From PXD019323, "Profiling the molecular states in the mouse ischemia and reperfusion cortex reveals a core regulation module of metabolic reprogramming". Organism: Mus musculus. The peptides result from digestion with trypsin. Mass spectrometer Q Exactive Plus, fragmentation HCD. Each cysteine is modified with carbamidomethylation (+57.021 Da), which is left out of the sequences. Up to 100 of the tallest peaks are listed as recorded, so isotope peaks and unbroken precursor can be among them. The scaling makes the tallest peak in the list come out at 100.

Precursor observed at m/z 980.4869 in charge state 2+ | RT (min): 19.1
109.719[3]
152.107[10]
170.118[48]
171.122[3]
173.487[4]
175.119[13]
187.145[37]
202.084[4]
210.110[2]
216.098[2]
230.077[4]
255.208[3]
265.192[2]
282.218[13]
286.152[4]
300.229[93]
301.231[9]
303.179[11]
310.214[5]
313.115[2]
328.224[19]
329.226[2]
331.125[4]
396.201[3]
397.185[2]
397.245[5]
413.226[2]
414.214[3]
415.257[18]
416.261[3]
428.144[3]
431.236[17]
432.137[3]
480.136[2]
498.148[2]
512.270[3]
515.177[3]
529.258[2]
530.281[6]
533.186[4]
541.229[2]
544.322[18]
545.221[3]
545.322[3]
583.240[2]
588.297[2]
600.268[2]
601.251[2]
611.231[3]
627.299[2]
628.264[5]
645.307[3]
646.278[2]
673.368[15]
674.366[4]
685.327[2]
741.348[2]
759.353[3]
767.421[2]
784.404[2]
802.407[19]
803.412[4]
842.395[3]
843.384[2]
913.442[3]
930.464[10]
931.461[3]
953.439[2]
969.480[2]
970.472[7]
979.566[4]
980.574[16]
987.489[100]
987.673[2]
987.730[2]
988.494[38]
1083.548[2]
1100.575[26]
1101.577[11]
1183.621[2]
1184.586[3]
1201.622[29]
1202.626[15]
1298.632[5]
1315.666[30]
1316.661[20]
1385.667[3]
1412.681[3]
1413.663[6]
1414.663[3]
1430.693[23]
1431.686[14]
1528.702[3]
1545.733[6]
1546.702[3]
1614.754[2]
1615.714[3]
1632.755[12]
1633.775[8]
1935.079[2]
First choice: K[hydroxyisobutyryl]LSDDNTIGQEEIQQR [90%]
Calculated mass: 1958.9545 Da
Mass error: +2.4 ppm
Explained intensity: 80%
Cleavages seen: 14 of 15
Protein match: Spectrin alpha chain, non-erythrocytic 1 (Sptan1, P16546)
Species: Mus musculus
Neutral mass: 1958.959 Da
Assigned peaks: 175.119 [y1], 187.145 [a1], 202.084 [int(DN-CO)], 216.098 [int(NT)], 230.077 [int(DN)], 286.152 [y2-NH3], 300.229 [a2], 301.231 [a2 13C], 303.179 [y2], 310.214 [b2-H2O], 313.115 [int(DNT-H2O)], 328.224 [b2], 329.226 [b2 13C], 331.125 [int(DNT)], 397.245 [b3-H2O], 413.226 [y3-H2O], 414.214 [y3-NH3], 415.257 [b3], 416.261 [b3 13C], 431.236 [y3], 432.137 [int(SDDN)], 512.270 [b4-H2O], 530.281 [b4], 544.322 [y4], 545.322 [y4 13C], 627.299 [b5-H2O], 645.307 [b5], 673.368 [y5], 674.366 [y5 13C], 741.348 [b6-H2O], 759.353 [b6], 784.404 [y6-H2O], 802.407 [y6], 803.412 [y6 13C], 842.395 [b7-H2O], 843.384 [b7-NH3], 913.442 [y7-NH3], 930.464 [y7], 931.461 [y7 13C], 969.480 [y8-H2O], 970.472 [y8-NH3], 987.489 [y8], 988.494 [y8 13C], 1083.548 [y9-NH3], 1100.575 [y9], 1101.577 [y9 13C], 1183.621 [y10-H2O], 1184.586 [y10-NH3], 1201.622 [y10], 1202.626 [y10 13C], 1298.632 [y11-NH3], 1315.666 [y11], 1316.661 [y11 13C], 1412.681 [y12-H2O], 1413.663 [y12-NH3], 1414.663 [y12-NH3 13C], 1430.693 [y12], 1431.686 [y12 13C], 1528.702 [y13-NH3], 1545.733 [y13], 1614.754 [y14-H2O], 1615.714 [y14-NH3], 1632.755 [y14]